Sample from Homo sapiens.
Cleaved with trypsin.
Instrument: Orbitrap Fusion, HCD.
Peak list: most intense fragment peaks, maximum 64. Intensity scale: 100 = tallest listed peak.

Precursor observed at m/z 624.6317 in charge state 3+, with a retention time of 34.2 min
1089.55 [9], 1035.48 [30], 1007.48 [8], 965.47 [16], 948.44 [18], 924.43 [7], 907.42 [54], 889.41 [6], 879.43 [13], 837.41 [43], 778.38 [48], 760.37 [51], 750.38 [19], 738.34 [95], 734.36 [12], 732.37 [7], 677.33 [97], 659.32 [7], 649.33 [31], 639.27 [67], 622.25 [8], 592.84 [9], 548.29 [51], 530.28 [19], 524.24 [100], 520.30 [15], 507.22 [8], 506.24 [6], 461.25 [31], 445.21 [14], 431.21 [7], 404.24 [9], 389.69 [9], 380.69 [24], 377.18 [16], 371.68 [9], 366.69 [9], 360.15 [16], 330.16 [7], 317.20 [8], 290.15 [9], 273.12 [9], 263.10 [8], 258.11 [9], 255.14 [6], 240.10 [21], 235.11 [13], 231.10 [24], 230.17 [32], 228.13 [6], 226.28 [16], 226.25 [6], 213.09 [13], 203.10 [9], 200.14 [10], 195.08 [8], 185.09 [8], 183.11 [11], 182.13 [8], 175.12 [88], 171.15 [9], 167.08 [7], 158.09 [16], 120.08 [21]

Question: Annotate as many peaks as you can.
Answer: {"175.12": "y1 +R", "290.15": "y2 +D", "377.18": "y3 +S", "524.24": "y4 +F", "639.27": "y5 +D", "738.34": "y6 +V", "837.41": "y7 +V", "965.47": "y8 +Q", "317.20": "b1 +[TMT6plex]-S", "404.24": "b2 +S", "461.25": "b3 +G", "548.29": "b4 +S", "677.33": "b5 +E", "778.38": "b6 +T", "907.42": "b7 +E", "1035.48": "b8 +Q", "158.09": "y1-NH3", "273.12": "y2-NH3", "360.15": "y3-NH3", "506.24": "y4-H2O", "507.22": "y4-NH3", "622.25": "y5-NH3", "948.44": "y8-NH3", "530.28": "b4-H2O", "659.32": "b5-H2O", "760.37": "b6-H2O", "889.41": "b7-H2O", "649.33": "a5", "750.38": "a6", "879.43": "a7", "1007.48": "a8", "200.14": "QV-CO internal", "203.10": "ET-CO internal", "213.09": "ET-H2O internal", "228.13": "QV internal", "231.10": "ET internal", "235.11": "FS internal", "240.10": "EQ-H2O internal", "258.11": "EQ internal", "263.10": "DF internal", "120.08": "imm F", "230.17": "tag ion"}

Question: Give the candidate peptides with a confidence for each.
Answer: [TMT6plex]-SSGSETEQVVDFSDR (0.99)

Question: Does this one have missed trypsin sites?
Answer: None present.